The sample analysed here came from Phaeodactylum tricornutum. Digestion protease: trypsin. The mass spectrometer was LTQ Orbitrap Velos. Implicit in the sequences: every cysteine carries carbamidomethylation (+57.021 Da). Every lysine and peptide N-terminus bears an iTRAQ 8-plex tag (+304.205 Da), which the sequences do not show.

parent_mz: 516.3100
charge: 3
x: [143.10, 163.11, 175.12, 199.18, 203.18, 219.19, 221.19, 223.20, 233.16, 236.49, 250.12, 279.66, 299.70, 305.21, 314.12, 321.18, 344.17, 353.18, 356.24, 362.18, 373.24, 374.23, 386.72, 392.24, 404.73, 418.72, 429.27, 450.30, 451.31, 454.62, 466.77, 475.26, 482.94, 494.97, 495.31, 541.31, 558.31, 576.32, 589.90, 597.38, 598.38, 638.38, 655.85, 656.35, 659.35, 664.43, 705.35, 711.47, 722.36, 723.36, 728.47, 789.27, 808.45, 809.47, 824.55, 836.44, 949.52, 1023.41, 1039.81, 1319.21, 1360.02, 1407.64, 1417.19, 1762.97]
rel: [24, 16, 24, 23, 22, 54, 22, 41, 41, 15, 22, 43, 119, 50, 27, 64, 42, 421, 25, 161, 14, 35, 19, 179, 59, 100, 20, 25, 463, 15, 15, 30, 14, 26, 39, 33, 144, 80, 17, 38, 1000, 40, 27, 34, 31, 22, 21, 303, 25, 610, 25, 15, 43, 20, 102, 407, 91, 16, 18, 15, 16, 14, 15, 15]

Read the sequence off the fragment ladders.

The precursor m/z of 516.3100 at charge 3+ translates to a neutral mass of 1545.908 Da.

We read the y series from the C-terminus, starting from water plus a proton (19.018):
y1 451.31: +432.29 = K(+304.21)
y2 598.38: +147.07 = F
y3 711.47: +113.09 = L/I
y4 824.55: +113.08 = L/I
Delta (MH+ - last y): 722.37 = an unresolved gap

b series, N-terminal residue first, counted from a proton (1.007):
b1 392.24: +391.23 = S with the terminal +304.21
b3 576.32: +184.08 = a mass that would fit P + S
b4 723.36: +147.04 = M(+15.99)
b5 836.44: +113.08 = L/I
b6 949.52: +113.08 = L/I
Remaining mass between the last b ion and MH+ - H2O: 579.38 = a mass that would fit F + K(+304.21)

Combined: S[184.08 Da]M[+15.9949]LLFK. These steps give only the mass of each gap. Each L may be isoleucine.

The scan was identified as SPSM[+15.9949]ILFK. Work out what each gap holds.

PS accounts for the 184.08 gap (calc. 184.085).
Peptide mass: 1545.905 Da (calculated).

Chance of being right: 0.99
Annotation:
598.38,y(2)
723.36,b(4)
451.31,y(1)
836.44,b(5)
711.47,y(3)
392.24,b(1)
558.31,b(3)-H2O
299.70,y(2)++
824.55,y(4)
949.52,b(6)
576.32,b(3)
305.21,cleaved tag
808.45,a(5)
495.31,prec-CH4SO+++ M+1
494.97,prec-CH4SO+++
356.24,y(3)++
705.35,b(4)-H2O